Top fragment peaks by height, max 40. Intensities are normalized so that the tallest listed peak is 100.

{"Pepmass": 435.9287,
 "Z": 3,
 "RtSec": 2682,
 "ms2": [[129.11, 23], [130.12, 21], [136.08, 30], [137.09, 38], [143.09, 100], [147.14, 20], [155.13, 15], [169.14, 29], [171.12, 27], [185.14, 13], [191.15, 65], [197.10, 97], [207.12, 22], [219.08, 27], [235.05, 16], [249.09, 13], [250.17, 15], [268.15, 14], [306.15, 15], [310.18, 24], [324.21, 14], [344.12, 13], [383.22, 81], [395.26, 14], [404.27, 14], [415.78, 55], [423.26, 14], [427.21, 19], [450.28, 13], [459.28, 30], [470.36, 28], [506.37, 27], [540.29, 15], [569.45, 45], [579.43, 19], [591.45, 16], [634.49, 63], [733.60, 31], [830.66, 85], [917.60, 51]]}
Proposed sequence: AVAFSPVTELK[Label:13C(6)15N(2)]K[Label:13C(6)15N(2)] [99%]
PTMs: a heavy SILAC label on K11 and a heavy SILAC label on K12 | Formula: C48[13C]12H100N10[15N]4O17 | Theoretical neutral mass: 1304.7675 Da | Backbone bonds with an ion: 7 of 11 | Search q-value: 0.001 | Species: Homo sapiens | Precursor neutral mass: 1304.764 Da | Residues the ladder does not order: A1-V2, A3-F4, T8-E9, L10-K11
Peak assignments:
  137.09 y1-H2O
  143.09 a2
  155.13 y1
  171.12 b2
  404.27 y3
  415.78 y7++
  459.28 y8++
  634.49 y5
  733.60 y6
  830.66 y7
  917.60 y8

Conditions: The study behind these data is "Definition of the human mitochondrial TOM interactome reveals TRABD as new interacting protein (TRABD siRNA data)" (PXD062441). The sample was sourced from Homo sapiens. Recorded for this sample: strain: HEK293 Flp-In T-REx; material: whole cell lysate; medium: SILAC DMEM high glucose with 10% dialyzed FBS; time: 72 h after siRNA transfection; silac mix: TRABD siRNA versus non-targeting siRNA. Proteolysis: trypsin. Fragment spectra were generated by HCD and measured on Orbitrap Ascend. Fragments were measured at unit resolution, so match them within 0.5 m/z.